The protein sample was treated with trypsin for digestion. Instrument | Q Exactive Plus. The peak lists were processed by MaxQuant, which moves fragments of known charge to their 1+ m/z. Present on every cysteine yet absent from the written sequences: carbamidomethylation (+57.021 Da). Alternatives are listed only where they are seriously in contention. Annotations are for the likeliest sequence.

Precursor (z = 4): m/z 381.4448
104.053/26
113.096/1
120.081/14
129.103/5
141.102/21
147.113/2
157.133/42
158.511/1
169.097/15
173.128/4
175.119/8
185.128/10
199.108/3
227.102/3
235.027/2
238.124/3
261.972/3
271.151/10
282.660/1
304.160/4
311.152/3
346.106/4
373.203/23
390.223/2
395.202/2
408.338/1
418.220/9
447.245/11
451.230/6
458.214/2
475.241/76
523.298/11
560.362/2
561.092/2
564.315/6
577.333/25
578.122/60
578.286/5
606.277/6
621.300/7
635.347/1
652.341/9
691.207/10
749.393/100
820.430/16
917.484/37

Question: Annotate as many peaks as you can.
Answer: 104.053 imm(M), 120.081 imm(F), 129.103 y1-H2O, 141.102 int PA-CO, 147.113 y1, 169.097 int PA, 199.108 int PE-CO, 227.102 int PE, 238.124 b4 2+, 271.151 b2, 390.223 a3, 418.220 b3, 447.245 a4, 458.214 b4-NH3, 475.241 b4, 523.298 y4, 578.286 a5, 606.277 b5, 652.341 y5, 749.393 y6, 820.430 y7, 917.484 y8

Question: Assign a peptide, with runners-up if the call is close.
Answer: RNFGMPAPEGYRK, 0.99

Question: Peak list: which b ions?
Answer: b2, b3, b4 and b5.